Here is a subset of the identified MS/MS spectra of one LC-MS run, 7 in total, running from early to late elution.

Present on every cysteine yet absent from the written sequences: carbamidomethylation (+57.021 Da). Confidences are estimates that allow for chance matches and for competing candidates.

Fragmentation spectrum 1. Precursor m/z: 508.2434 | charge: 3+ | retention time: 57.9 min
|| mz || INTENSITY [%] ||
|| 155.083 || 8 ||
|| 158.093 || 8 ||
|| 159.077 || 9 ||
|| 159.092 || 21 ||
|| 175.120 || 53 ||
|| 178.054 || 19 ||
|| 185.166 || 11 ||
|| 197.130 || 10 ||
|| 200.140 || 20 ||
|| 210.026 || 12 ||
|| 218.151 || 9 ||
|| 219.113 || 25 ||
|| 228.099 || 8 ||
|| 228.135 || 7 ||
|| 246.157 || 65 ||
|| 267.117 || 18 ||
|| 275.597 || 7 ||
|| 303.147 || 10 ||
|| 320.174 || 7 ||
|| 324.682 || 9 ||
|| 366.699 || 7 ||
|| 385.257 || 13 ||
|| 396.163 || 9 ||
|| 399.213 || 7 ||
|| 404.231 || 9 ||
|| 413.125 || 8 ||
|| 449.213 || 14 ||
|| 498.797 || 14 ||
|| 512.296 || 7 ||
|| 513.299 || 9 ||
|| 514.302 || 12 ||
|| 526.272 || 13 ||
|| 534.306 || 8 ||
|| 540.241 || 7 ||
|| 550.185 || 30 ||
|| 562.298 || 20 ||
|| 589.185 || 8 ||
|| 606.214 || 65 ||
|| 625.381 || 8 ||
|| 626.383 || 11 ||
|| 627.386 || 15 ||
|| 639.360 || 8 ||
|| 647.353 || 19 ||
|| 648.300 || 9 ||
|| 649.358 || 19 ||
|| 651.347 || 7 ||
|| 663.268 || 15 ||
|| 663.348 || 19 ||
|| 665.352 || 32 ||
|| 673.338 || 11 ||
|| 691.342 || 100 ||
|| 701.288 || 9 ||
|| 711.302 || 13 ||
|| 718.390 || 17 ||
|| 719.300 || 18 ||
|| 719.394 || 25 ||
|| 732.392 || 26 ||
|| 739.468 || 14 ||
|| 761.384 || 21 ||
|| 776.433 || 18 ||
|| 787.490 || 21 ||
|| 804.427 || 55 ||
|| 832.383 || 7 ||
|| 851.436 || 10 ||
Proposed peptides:
  DCHHIVLEDWAK - 90%
Modifications: only the fixed ones
Matched intensity: 13%
Bonds covered: 7 of 11
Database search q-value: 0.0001
Source protein: prolycopene isomerase (CHLRE_16g651923v5, A0A2K3CSZ6)
Observed mass: 1521.708 Da
Order not fixed by the main ion series: D1-H3, E8-D9, A11-K12
Annotated peaks:
- 218.15: y2
- 404.23: y3
- 648.30: y5
- 761.38: y6
- 413.13: b3
- 550.19: b4
- 275.60: b4²⁺
- 663.27: b5
- 200.14: y2-H2O
- 159.09: W immonium

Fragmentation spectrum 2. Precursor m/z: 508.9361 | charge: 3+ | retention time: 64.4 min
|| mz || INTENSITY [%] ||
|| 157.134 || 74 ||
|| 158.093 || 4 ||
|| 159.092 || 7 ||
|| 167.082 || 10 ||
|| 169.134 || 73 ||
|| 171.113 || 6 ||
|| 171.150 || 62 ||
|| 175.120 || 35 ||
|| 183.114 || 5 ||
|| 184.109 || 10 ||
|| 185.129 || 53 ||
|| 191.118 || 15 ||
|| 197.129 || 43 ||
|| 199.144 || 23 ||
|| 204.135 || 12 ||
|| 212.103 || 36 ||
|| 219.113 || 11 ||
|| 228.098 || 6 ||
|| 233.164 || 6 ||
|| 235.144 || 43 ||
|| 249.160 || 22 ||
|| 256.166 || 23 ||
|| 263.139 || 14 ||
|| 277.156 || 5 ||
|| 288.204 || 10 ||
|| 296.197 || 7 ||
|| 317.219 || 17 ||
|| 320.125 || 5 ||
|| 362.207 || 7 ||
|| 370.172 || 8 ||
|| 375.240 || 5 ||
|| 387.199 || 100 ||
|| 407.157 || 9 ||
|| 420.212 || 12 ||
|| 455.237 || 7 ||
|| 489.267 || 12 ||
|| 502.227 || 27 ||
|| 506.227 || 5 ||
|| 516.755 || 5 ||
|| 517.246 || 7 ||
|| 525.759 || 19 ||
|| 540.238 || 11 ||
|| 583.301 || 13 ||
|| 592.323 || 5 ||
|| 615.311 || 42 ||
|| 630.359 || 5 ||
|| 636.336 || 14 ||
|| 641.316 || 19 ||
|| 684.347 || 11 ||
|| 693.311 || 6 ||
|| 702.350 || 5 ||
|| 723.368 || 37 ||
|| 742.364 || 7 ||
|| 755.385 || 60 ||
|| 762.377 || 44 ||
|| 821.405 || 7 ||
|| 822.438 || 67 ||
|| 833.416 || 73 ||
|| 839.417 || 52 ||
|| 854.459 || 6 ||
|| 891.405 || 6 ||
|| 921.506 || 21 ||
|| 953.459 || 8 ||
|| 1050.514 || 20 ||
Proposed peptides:
  VVYLPNPTWGNHK - 99%
Modifications: none
Matched intensity: 19%
Bonds covered: 8 of 12
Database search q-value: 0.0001
Source protein: Aspartate aminotransferase (CHLRE_09g387726v5, A8J129)
Observed mass: 1523.786 Da
Order not fixed by the main ion series: G10-K13
Annotated peaks:
- 455.24: y4
- 641.32: y5
- 742.36: y6
- 839.42: y7
- 420.21: y7²⁺
- 953.46: y8
- 1050.51: y9
- 525.76: y9²⁺
- 199.14: b2
- 362.21: b3
- 821.41: y7-H2O
- 516.76: y9-H2O²⁺
- 517.25: y9-NH3²⁺
- 171.15: a2
- 159.09: W immonium
Probable second peptide in the scan: PVVSFGDIGK/2 at m/z 509.78, with b2 197.13, y2 204.14, b3 296.20, y3 317.22, y5 489.27, y6 636.34, b7 702.35, y7 723.37, y8 822.44, y9 921.51

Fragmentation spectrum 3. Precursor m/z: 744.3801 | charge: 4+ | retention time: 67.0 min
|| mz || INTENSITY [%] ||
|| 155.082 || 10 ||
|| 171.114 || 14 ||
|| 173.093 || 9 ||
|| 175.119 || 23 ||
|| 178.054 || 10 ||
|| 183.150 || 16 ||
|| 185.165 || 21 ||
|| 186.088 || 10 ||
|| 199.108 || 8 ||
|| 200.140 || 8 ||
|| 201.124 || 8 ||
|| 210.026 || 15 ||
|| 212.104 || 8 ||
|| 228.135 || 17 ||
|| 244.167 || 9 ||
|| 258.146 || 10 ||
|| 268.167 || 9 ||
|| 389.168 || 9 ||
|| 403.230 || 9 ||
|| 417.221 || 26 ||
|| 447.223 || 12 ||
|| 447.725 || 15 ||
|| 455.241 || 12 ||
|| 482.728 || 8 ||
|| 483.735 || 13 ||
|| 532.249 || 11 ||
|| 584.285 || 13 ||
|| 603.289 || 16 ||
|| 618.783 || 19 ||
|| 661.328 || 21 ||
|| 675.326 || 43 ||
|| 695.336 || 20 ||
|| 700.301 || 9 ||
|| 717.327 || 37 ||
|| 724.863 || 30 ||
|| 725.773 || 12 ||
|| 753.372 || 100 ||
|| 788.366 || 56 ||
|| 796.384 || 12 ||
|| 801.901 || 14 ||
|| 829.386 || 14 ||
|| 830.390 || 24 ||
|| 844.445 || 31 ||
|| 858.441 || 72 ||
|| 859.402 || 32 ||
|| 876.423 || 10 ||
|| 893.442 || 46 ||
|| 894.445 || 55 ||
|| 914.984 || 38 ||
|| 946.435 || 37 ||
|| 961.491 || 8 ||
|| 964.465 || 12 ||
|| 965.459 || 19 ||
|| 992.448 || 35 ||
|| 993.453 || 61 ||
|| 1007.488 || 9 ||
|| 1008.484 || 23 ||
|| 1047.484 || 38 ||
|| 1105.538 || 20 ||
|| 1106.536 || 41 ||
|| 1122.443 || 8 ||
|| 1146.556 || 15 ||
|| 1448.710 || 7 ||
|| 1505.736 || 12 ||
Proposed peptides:
  SSVDPQKHDNAGLVGPIIVTSAANADANGR - 99%
Modifications: none
Matched intensity: 50%
Bonds covered: 17 of 29
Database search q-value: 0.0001
Source protein: Ferroxidase-like protein (FOX1, Q8LL91)
Observed mass: 2973.491 Da
Order not fixed by the main ion series: S1-D4, P5-G12, A27-G29
Annotated peaks:
- 175.12: y1
- 417.22: y4
- 532.25: y5
- 603.29: y6
- 717.33: y7
- 788.37: y8
- 859.40: y9
- 946.44: y10
- 1047.48: y11
- 1146.56: y12
- 389.17: b4
- 618.78: b12²⁺
- 675.33: b13²⁺
- 1448.71: b14
- 724.86: b14²⁺
- 1505.74: b15
- 753.37: b15²⁺
- 801.90: b16²⁺
- 858.44: b17²⁺
- 914.98: b18²⁺
- 700.30: y7-NH3
- 155.08: int(GP)
- 171.11: int(GL)
- 186.09: int(NA)
- 201.12: int(VT)
- 268.17: int(GPI)

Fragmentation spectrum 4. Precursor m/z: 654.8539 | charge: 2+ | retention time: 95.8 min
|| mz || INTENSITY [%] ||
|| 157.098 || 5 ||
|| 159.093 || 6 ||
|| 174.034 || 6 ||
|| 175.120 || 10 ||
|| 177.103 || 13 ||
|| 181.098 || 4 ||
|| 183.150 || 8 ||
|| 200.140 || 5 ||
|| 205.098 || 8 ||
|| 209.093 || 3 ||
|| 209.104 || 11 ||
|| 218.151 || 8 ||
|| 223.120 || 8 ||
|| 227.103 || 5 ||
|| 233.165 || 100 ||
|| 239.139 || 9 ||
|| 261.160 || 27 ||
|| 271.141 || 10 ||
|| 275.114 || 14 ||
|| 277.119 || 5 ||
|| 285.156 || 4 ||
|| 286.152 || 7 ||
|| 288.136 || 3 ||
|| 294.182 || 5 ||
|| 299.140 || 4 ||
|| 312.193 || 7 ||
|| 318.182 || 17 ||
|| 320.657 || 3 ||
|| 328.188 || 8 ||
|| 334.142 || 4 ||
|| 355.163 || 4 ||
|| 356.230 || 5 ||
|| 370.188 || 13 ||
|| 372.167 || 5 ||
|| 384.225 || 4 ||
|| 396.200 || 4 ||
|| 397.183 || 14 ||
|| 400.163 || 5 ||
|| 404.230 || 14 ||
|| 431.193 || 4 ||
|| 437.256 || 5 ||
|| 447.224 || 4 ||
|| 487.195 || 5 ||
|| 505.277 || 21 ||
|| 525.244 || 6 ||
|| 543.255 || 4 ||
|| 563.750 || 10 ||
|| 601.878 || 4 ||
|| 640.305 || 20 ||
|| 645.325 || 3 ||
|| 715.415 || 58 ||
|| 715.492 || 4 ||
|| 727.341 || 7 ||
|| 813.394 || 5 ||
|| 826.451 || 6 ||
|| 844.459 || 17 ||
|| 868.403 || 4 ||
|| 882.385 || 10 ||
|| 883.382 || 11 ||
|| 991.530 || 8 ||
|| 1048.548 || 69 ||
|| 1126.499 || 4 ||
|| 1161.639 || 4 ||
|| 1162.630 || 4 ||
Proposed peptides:
  FLGFEPITWAK - 99%
Modifications: none
Matched intensity: 61%
Bonds covered: 8 of 10
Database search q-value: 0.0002
Source protein: ADP,ATP carrier protein (CHLRE_08g358526v5, A8JID6)
Observed mass: 1307.693 Da
Order not fixed by the main ion series: P6-I7, A10-K11
Annotated peaks:
- 218.15: y2
- 404.23: y3
- 505.28: y4
- 715.42: y6
- 844.46: y7
- 991.53: y8
- 1048.55: y9
- 1161.64: y10
- 261.16: b2
- 318.18: b3
- 200.14: y2-H2O
- 826.45: y7-H2O
- 233.17: a2
- 177.10: int(GF-CO)
- 205.10: int(GF)
- 209.09: int(EP-H2O)
- 227.10: int(EP)
- 277.12: int(FE)
- 288.14: int(TW)
- 294.18: int(PIT-H2O)
- 312.19: int(PIT)
- 334.14: int(GFE)
- 431.19: int(GFEP)
- 447.22: int(LGFE)
- 159.09: W immonium

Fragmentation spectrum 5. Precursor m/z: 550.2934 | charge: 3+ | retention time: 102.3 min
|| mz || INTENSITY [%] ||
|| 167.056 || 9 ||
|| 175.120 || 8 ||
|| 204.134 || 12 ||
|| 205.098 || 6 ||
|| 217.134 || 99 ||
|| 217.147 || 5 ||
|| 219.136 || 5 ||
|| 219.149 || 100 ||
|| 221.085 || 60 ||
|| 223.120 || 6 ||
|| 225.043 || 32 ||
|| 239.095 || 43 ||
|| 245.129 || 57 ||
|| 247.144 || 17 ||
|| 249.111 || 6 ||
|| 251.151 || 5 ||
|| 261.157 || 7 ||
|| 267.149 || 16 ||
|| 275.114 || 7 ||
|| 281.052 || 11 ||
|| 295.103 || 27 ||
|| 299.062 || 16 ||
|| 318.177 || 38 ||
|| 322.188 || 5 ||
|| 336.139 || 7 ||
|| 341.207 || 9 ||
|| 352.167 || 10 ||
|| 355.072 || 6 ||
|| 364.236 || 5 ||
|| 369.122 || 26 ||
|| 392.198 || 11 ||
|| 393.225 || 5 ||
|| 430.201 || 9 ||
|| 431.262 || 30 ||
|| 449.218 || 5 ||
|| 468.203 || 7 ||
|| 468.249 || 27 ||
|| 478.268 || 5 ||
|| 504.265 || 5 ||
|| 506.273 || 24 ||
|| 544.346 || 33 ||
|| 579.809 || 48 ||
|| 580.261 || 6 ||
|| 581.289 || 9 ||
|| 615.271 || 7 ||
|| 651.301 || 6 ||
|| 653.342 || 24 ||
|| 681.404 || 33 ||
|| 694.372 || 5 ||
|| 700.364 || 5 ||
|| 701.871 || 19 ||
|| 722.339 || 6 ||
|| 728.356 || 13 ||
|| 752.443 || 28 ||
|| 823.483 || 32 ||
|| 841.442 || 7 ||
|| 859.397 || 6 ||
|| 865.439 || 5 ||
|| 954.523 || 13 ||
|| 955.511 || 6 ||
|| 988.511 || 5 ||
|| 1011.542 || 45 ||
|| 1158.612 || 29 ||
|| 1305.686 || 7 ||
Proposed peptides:
  FVPFFGMAAHLIGGGK - 99%
Modifications: none
Matched intensity: 68%
Bonds covered: 13 of 15
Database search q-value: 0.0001
Source protein: SnoaL-like domain-containing protein (CHLRE_02g088500v5, A0A2K3E146)
Observed mass: 1647.858 Da
Order not fixed by the main ion series: F1-V2, G15-K16
Annotated peaks:
- 204.13: y2
- 261.16: y3
- 318.18: y4
- 431.26: y5
- 544.35: y6
- 681.40: y7
- 341.21: y7²⁺
- 752.44: y8
- 823.48: y9
- 954.52: y10
- 1011.54: y11
- 506.27: y11²⁺
- 1158.61: y12
- 579.81: y12²⁺
- 1305.69: y13
- 653.34: y13²⁺
- 701.87: y14²⁺
- 468.25: y14³⁺
- 247.14: b2
- 219.15: a2
- 205.10: int(FG)
- 217.13: int(PF-CO)
- 245.13: int(PF)
- 251.15: int(HL)
- 322.19: int(AHL)
- 336.14: int(FGM)
- 352.17: int(FFG)
- 364.24: int(HLI)
- 392.20: int(PFF)
- 393.23: int(AAHL)
- 449.22: int(PFFG)
- 580.26: int(PFFGM)
- 651.30: int(PFFGMA)

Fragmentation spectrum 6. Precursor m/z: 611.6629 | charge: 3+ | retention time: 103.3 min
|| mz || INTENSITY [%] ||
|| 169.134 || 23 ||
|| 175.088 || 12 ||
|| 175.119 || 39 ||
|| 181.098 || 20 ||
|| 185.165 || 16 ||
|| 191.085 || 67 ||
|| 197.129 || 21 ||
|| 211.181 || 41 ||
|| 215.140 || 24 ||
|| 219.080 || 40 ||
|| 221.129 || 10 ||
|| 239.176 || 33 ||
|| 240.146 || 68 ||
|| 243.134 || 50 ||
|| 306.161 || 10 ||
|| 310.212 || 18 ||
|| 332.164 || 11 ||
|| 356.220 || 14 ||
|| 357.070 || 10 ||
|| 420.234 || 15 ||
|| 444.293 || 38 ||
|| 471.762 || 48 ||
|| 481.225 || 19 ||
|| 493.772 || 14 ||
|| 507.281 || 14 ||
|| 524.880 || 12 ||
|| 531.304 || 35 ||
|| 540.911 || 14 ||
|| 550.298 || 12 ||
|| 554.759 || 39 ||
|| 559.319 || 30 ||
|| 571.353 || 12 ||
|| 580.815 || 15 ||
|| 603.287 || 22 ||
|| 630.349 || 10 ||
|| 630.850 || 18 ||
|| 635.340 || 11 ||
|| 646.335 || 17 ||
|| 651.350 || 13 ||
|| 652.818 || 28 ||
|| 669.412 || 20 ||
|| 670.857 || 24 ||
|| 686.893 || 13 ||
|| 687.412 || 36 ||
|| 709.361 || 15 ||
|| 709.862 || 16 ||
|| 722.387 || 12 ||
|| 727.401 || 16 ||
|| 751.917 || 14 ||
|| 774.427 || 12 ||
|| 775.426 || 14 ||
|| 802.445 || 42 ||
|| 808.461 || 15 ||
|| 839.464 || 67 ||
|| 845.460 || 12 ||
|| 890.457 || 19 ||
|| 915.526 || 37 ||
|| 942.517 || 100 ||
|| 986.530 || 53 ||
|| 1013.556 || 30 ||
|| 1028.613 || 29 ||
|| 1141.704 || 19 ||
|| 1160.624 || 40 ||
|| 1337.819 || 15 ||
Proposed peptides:
  SMLELVFAPAKDWIGR - 99%
Modifications: none
Matched intensity: 32%
Bonds covered: 12 of 15
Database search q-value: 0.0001
Source protein: Phytoene dehydrogenase (PDS, Q6J213)
Observed mass: 1831.967 Da
Order not fixed by the main ion series: S1-M2, W13-G15
Annotated peaks:
- 175.12: y1
- 531.30: y4
- 646.34: y5
- 774.43: y6
- 845.46: y7
- 942.52: y8
- 471.76: y8²⁺
- 1013.56: y9
- 507.28: y9²⁺
- 1160.62: y10
- 580.82: y10²⁺
- 630.35: y11²⁺
- 686.89: y12²⁺
- 219.08: b2
- 332.16: b3
- 191.09: a2
- 356.22: int(LEL)

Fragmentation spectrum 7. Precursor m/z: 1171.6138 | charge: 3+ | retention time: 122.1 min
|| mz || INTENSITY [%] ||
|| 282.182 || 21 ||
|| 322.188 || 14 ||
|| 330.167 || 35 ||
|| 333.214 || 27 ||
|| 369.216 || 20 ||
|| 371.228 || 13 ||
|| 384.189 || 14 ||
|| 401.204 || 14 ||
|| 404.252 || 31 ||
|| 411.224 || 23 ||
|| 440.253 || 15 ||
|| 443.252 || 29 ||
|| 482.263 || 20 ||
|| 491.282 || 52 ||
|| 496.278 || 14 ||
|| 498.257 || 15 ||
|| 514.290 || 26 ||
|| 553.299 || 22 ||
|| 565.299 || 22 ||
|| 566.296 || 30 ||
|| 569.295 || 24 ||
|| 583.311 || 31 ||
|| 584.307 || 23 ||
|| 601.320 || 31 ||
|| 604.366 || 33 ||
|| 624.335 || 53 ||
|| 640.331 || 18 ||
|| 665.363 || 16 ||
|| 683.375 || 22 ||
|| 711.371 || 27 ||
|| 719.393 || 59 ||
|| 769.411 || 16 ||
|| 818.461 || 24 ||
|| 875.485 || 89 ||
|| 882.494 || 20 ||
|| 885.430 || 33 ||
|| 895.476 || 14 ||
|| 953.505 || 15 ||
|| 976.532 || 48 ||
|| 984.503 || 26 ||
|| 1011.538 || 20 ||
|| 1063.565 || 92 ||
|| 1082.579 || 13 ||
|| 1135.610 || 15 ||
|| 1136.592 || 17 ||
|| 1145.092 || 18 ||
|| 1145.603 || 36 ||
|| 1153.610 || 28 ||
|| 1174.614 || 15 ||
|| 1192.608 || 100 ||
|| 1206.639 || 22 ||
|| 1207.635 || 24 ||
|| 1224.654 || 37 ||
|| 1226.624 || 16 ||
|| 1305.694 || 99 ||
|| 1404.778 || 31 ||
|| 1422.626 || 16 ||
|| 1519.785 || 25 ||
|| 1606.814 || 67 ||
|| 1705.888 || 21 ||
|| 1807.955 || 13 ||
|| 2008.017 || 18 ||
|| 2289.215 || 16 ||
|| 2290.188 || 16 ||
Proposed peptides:
  TVELASPALEAAAPAISNTVSDVLESTGVDLSAVSK - 99%
Modifications: none
Matched intensity: 77%
Bonds covered: 26 of 35
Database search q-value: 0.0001
Observed mass: 3511.820 Da
Order not fixed by the main ion series: T1-E3, P7-A8, P14-I16, S17-T19, V34-K36
Annotated peaks:
- 333.21: y3
- 404.25: y4
- 491.28: y5
- 604.37: y6
- 719.39: y7
- 818.46: y8
- 875.49: y9
- 976.53: y10
- 1063.57: y11
- 1192.61: y12
- 1305.69: y13
- 1404.78: y14
- 1519.79: y15
- 1606.81: y16
- 1705.89: y17
- 2008.02: y20
- 2289.22: y23
- 1145.09: y23²⁺
- 330.17: b3
- 443.25: b4
- 514.29: b5
- 601.32: b6
- 769.41: b8
- 882.49: b9
- 1011.54: b10
- 1082.58: b11
- 1153.61: b12
- 1224.65: b13
- 1807.96: b19
- 1136.59: y23-NH3²⁺
- 1207.64: y25-NH3²⁺
- 496.28: b5-H2O
- 583.31: b6-H2O
- 1135.61: b12-H2O
- 1206.64: b13-H2O
- 282.18: int(PAL)
- 369.22: int(LASP)
- 371.23: int(LSAV)
- 401.20: int(ELAS)
- 411.22: int(PALE)
- 482.26: int(PALEA)
- 553.30: int(PALEAA)
- 584.31: int(PAISNT)
- 1145.60: y23²⁺ isotope

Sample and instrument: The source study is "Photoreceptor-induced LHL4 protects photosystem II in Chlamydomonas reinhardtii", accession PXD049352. The sample material stems from Chlamydomonas reinhardtii. Proteins were subjected to digestion with trypsin. Data were collected on Orbitrap Exploris 480.